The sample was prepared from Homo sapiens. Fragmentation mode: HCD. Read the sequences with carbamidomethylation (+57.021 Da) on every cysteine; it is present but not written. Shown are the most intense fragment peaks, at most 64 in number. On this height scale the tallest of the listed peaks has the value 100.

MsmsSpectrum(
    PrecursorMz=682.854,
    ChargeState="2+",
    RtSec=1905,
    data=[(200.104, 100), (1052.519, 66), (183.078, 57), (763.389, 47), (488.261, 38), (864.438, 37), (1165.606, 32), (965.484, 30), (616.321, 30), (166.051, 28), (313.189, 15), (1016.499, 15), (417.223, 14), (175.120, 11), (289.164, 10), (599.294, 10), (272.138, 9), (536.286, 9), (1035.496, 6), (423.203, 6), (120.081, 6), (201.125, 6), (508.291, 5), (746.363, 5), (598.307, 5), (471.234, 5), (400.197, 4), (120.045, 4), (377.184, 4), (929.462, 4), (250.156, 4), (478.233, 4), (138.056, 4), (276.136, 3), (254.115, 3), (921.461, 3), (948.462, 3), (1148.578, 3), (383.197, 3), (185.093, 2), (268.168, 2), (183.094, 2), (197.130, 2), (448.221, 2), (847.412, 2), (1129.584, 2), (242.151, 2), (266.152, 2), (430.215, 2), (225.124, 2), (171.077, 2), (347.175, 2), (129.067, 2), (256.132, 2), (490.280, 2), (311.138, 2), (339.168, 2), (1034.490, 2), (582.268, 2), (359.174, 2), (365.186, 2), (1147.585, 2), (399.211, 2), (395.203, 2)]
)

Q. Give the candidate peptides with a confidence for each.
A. AQLSTTFQAQNR (confidence 99%)

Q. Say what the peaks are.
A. 200.104 b2; 1052.519 y9; 183.078 b2-NH3; 763.389 y6; 488.261 y4; 864.438 y7; 1165.606 y10; 965.484 y8; 616.321 y5; 313.189 b3; 417.223 y3; 175.120 y1; 289.164 y2; 599.294 y5-NH3; 272.138 y2-NH3; 1035.496 y9-NH3; 120.081 imm(F); 201.125 LS internal; 746.363 y6-NH3; 471.234 y4-NH3; 400.197 y3-NH3; 377.184 TFQ internal; 478.233 TTFQ internal; 276.136 FQ internal; 948.462 y8-NH3; 1148.578 y10-NH3; 383.197 b4-NH3; 448.221 TFQA internal; 847.412 y7-NH3; 242.151 QL internal; 347.175 FQA internal; 359.174 TFQ-H2O internal; 1147.585 y10-H2O; 399.211 y3-H2O

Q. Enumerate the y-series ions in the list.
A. y1, y2, y3, y4, y5, y6, y7, y8, y9 and y10.